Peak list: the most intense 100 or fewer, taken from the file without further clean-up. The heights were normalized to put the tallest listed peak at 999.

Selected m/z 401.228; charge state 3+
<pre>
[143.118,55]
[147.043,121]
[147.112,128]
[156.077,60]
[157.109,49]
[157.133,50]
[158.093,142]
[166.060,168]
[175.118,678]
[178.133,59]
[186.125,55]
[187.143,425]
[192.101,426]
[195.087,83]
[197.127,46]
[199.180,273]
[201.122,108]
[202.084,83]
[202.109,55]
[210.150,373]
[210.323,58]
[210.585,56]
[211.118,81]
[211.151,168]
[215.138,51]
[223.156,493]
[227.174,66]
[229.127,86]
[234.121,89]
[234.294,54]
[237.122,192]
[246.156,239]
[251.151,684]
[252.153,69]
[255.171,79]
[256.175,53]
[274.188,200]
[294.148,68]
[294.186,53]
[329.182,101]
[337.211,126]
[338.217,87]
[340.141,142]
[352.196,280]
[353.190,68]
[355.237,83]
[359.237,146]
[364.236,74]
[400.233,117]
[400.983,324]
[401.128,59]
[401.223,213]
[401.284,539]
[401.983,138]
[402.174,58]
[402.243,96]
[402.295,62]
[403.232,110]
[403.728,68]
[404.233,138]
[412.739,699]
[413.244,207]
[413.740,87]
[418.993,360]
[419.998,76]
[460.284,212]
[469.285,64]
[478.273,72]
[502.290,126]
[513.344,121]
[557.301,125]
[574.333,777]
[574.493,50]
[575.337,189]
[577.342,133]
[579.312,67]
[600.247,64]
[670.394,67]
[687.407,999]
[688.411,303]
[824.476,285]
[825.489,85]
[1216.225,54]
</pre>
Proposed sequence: YTLHINTLAR 0.99
Modifications: none
Chemical formula: C54H88N16O15
Monoisotopic mass: 1200.6615 Da
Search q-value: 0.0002
Protein match: Polyunsaturated fatty acid lipoxygenase ALOX15B (ALOX15B, O15296)
Measured neutral mass: 1200.662 Da
Identified fragments: 175.118 = y1, 246.156 = y2, 359.237 = y3, 460.284 = y4, 574.333 = y5, 687.407 = y6, 824.476 = y7, 412.739 = y7^2, 469.285 = y8^2, 157.109 = y1-H2O, 158.093 = y1-NH3, 229.127 = y2-NH3, 557.301 = y5-NH3, 670.394 = y6-NH3, 403.728 = y7-H2O^2, 404.233 = y7-NH3^2, 237.122 = a2, 187.143 = int TL-CO, 197.127 = int TL-H2O, 215.138 = int TL, 223.156 = int LH-CO, 251.151 = int LH, 329.182 = int INT, 352.196 = int TLH, 364.236 = int LHI, 478.273 = int LHIN, 252.153 = int LH isotope, 413.244 = y7^2 isotope, 575.337 = y5 isotope, 688.411 = y6 isotope

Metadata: Material from Homo sapiens was analysed. The study compares the proteome of whole ejaculate with the proteomes of seminal plasma and spermatozoa separated from the same ejaculate. The aim is to judge whether ejaculate can serve as a simple specimen for protein markers of male fertility. Semen came from three healthy normozoospermic fertile donors; each fraction was measured by label-free shotgun proteomics with technical replicate injections. Sample details: material: seminal plasma; clinical group: healthy normozoospermic fertile. Proteins were subjected to digestion with trypsin. These spectra were measured on Q Exactive HF.